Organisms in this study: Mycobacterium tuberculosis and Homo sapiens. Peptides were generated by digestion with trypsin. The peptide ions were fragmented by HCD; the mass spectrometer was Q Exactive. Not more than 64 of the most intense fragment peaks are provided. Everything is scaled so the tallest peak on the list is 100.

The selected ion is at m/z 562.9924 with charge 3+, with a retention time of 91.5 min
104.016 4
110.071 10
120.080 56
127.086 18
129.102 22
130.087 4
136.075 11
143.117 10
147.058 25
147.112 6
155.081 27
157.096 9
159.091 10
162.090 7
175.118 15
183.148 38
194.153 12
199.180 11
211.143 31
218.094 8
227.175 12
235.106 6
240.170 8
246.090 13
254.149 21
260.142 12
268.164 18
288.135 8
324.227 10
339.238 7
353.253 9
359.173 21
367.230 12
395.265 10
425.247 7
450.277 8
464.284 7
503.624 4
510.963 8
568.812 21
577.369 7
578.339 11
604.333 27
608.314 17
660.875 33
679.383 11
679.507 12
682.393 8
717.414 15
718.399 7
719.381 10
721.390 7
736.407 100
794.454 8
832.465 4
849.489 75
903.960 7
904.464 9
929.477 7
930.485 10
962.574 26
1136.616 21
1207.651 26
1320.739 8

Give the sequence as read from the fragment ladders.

The uncharged mass of the precursor at m/z 562.9924 (3+) is 1685.955 Da.

y series | from C-terminus | start H2O + H+ (19.018):
y1 147.112: +128.094 = K
y3 450.277: +303.165 = a mass that would fit F + R
y4 578.339: +128.062 = Q
y5 679.383: +101.044 = T
y6 736.407: +57.024 = G
y7 849.489: +113.082 = L/I
y8 962.574: +113.085 = L/I
y? 1136.616: +174.042 = a mass that would fit A + C
y? 1207.651: +71.035 = A
y? 1320.739: +113.088 = L/I
Mass difference, last y ion to MH+: 366.22 = a gap (residues unknown)

The b series is read from the N-terminus and starts from a proton (1.007):
b? 157.096: +156.089 = a mass that would fit R, or G + V
b? 254.149: +97.053 = P
b? 367.230: +113.081 = L/I

That gives <gap 156.089>PLLA<gap 174.042>LLGTQ<gap 303.165>K; these steps do not settle the rest. Leu and Ile weigh the same, so both are written L.

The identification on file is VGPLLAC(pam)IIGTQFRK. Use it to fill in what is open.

The gap of 156.089 is VG, calculated 156.090.
The gap of 174.042 is C(pam), calculated 174.046.
The gap of 303.165 is FR, calculated 303.170.
Calculated mass 1685.965 Da; observed 1685.955 Da.

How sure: highly likely
Annotation: 147.112 y1; 450.277 y3; 578.339 y4; 679.383 y5; 736.407 y6; 849.489 y7; 425.247 y7^2; 962.574 y8; 1136.616 y9; 568.812 y9^2; 1207.651 y10; 604.333 y10^2; 1320.739 y11; 660.875 y11^2; 717.414 y12^2; 510.963 y13^3; 794.454 y14^2; 157.096 b2; 254.149 b3; 367.230 b4; 130.087 y1-NH3; 718.399 y6-H2O; 719.381 y6-NH3; 832.465 y7-NH3; 129.102 a2; 339.238 a4; 127.086 int. GP-CO; 155.081 int. GP; 183.148 int. PL-CO; 199.180 int. LL-CO; 211.143 int. PL; 218.094 int. AC(pam)-CO; 227.175 int. LL; 246.090 int. AC(pam); 260.142 int. C(pam)I-CO; 268.164 int. GPL; 288.135 int. C(pam)I; 324.227 int. PLL; 359.173 int. LAC(pam); 395.265 int. PLLA; 682.393 int. PLLAC(pam)I; 120.080 imm F